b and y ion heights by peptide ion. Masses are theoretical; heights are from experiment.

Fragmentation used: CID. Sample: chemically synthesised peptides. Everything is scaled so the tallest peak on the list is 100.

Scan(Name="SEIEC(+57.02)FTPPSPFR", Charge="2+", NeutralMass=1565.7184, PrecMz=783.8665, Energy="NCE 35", mass=[700.38,867.36,801.43,419.24,766.31,1108.52,1148.49,948.49,675.83,603.32,619.24,1237.57,459.21,964.41,1392.61,330.17,506.27], I=[100,40,17,10,9,8,8,7,5,4,4,4,2,2,2,1,1], annotation=["y6+","b7+","y7+","y3+","b6+","y9+","b10+","y8+","y11++","y5+","b5+","y10+","b4+","b8+","b12+","b3+","y4+"])

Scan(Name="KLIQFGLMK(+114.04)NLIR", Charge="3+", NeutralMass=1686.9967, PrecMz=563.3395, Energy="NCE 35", mass=[757.47,515.33,800.50,444.76,401.29,483.33,723.92,780.46,288.20,603.34,687.42,888.51,379.24,175.12,931.54,501.30,466.28,667.37,355.27,700.91,529.81,630.40,587.34,644.37,242.19,344.21,1058.61,1001.59,1205.68,201.15,258.17,1173.68], I=[100,96,67,59,47,46,42,42,41,37,36,29,28,27,27,21,20,20,19,19,18,17,15,12,10,6,5,4,4,2,2,2], annotation=["y5+","y4+","b7+","y6++","y3+","b4+","y11++","y12++","y2+","y9++","b6+","y6+","y5++","y1+","b8+","y7++","b8++","y10++","b3+","b11++","y8++","b5+","b9++","b10++","b2+","b6++","y8+","y7+","y9+","y3++","y4++","b9+"])

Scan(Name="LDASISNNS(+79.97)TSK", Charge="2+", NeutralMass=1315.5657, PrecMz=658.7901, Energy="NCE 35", mass=[817.31,544.73,930.39,730.28,500.27,1017.42,616.23,1088.46,229.12,602.25,587.30,300.16,387.19,502.19,701.35,815.39,465.70,1170.47,509.22,1203.49,365.64,409.16,1083.44], I=[100,30,24,22,21,19,16,15,13,13,11,10,10,10,8,5,4,3,2,2,1,1,1], annotation=["y7+","y10++","y8+","y6+","b5+","y9+","y5+","y10+","b2+","y11++","b6+","b3+","b4+","y4+","b7+","b8+","y8++","b11+","y9++","y11+","y6++","y7++","b10+"])

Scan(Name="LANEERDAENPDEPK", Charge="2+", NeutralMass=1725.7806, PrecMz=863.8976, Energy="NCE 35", mass=[1483.63,1354.59,1142.51,1028.46,585.29,699.33,828.37,899.41,650.29,373.21,771.84,1170.54,244.17,713.36,807.36,1014.44,714.82,742.32,1239.56,1299.58,488.24,571.76,677.80,790.84,557.26], I=[100,75,60,51,34,32,27,23,13,8,7,7,5,4,4,4,3,3,3,3,2,2,2,2,1], annotation=["b13+","b12+","b10+","b9+","y5+","y6+","y7+","y8+","y11++","y3+","y13++","y10+","y2+","b6+","y14++","y9+","y12++","b13++","b11+","y11+","y4+","b10++","b12++","b14++","b5+"])

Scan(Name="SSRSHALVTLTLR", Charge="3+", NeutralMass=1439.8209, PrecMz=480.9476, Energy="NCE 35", mass=[370.20,419.73,603.38,702.45,313.65,470.25,502.33,389.25,626.30,555.26,815.53,739.38,526.80,278.14,351.73,577.32,288.20,555.84,838.45,886.57,175.07,408.27,443.79,633.89,302.19,418.20,677.40], I=[100,95,76,50,42,23,22,20,12,11,11,8,7,4,4,4,3,3,3,3,2,2,2,2,1,1,1], annotation=["b7++","b8++","y5+","y6+","b6++","b9++","y4+","y3+","b6+","b5+","y7+","b7+","b10++","b5++","y6++","b11++","y2+","y10++","b8+","y8+","b2+","y7++","y8++","y11++","y5++","b4+","y12++"])

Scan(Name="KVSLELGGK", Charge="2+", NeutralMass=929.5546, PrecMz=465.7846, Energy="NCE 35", mass=[703.40,802.47,374.24,616.37,557.33,228.17,503.28,261.16,784.46,670.41,214.65,428.29,147.11,204.13,727.43,364.22,401.74], I=[100,75,16,10,9,6,6,5,5,4,3,3,2,2,2,1,1], annotation=["y7+","y8+","y4+","y6+","b5+","b2+","y5+","y3+","b8+","b6+","b4++","b4+","y1+","y2+","b7+","b7++","y8++"])